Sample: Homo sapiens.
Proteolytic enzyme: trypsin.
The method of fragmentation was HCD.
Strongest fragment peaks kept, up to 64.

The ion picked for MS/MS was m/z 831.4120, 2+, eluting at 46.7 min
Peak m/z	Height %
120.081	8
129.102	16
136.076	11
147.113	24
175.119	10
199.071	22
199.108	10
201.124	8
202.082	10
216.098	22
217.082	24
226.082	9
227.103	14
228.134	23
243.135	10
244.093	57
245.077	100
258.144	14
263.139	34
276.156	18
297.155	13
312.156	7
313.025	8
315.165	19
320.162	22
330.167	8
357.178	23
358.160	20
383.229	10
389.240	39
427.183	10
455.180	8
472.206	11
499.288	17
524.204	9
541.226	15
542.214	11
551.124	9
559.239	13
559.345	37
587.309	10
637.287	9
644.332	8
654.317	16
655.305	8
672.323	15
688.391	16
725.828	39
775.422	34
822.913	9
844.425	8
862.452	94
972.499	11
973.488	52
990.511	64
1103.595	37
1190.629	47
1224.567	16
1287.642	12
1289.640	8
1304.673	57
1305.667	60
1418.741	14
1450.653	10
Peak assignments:
y1: 147.11
y2: 276.16
y3: 389.24
y5: 559.35
y6: 688.39
y7: 775.42
y8: 862.45
y9: 990.51
y10: 1103.60
y11: 1190.63
y12: 1305.67
y13: 1418.74
b2: 244.09
b3: 357.18
b4: 472.21
b5: 559.24
b6: 672.32
y1-H2O: 129.10
y2-H2O: 258.14
y9-H2O: 972.50
y9-NH3: 973.49
y11-NH3++: 587.31
y12-H2O: 1287.64
y12-H2O++: 644.33
b2-H2O: 226.08
b4-NH3: 455.18
b5-H2O: 541.23
b5-NH3: 542.21
b6-H2O: 654.32
a2: 216.10
int(SE-H2O): 199.07
int(SL): 201.12
int(SE): 217.08
int(EI): 243.14
int(EIN(+0.98)): 358.16
Putative peptide: NEIN(+0.98)SLQSSEGLLEK
Conf.: fairly confident, 90%
Alternative assignments: N(+0.98)EINSLQSSEGLLEK - doubtful, 10%
Same sequence; the site is what is uncertain.
Modifications: deamidation on N4 | Elemental formula: C69H116N18O29 | Monoisotopic mass: 1660.8156 Da | Mass error: -3.7 ppm | Explained intensity: 63% | Cleavages seen: 12 of 14 | Protein's organism: Homo sapiens | Precursor neutral mass: 1660.809 Da | Order not shown by the fragments: N1-E2, G11-L12